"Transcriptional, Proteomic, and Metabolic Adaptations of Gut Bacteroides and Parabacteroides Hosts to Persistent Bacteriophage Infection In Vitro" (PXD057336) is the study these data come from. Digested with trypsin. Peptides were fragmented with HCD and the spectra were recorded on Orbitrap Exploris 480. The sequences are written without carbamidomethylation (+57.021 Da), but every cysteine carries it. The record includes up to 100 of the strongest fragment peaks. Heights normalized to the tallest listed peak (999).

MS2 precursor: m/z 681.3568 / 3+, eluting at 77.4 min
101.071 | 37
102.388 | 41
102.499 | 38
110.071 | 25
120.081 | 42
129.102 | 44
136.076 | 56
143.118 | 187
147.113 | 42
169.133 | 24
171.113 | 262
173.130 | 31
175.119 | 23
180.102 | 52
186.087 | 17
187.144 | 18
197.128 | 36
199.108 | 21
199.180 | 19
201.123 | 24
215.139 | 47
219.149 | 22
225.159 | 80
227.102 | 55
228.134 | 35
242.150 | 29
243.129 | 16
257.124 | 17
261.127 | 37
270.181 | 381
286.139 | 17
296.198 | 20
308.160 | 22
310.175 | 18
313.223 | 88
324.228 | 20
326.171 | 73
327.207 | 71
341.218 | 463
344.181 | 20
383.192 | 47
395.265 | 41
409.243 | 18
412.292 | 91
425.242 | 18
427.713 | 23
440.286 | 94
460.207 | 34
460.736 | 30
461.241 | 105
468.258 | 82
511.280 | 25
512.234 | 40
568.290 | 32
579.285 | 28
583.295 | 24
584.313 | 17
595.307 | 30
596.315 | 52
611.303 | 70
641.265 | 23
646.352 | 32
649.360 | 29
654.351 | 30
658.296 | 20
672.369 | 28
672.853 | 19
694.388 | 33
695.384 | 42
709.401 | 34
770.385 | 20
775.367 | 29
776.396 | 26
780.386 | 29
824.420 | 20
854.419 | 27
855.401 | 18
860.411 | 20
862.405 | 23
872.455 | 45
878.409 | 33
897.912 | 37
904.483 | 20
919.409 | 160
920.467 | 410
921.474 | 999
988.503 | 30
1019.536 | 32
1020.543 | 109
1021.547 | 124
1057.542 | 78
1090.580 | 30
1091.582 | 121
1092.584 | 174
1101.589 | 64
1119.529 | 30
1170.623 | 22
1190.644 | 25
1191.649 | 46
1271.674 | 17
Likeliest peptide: QAGCQILTIGQYLQPSHK [90%]
Elemental formula: C89H144N26O27S
Calculated monoisotopic mass: 2041.0415 Da
Precursor error: +3.5 ppm
Explained intensity: 10%
Backbone bonds with an ion: 10 of 17
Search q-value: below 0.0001
Source protein: Lipoyl synthase (lipA, A0A6N2WAU6)
Neutral mass: 2041.049 Da
What each peak is: a1 (101.071), immonium H (110.071), y1-H2O (129.102), immonium Y (136.076), y1 (147.113), b3 (257.124), y4 (468.258), y5-NH3 (579.285), y5 (596.315), b6-NH3 (641.265), b6 (658.296), y6 (709.401), b8-H2O (854.419), b8-NH3 (855.401), y7 (872.455), y9 (1057.542), y10 (1170.623), y11 (1271.674)
Further peaks fit a co-eluting peptide: GIVAVPEVGEVYK/2 at m/z 680.38, with b2 (171.113), b3 (270.181), y2 (310.175), b4 (341.218), y3 (409.243), b5 (440.286), y5 (595.307), y8 (920.467), y9 (1019.536), y10 (1090.580)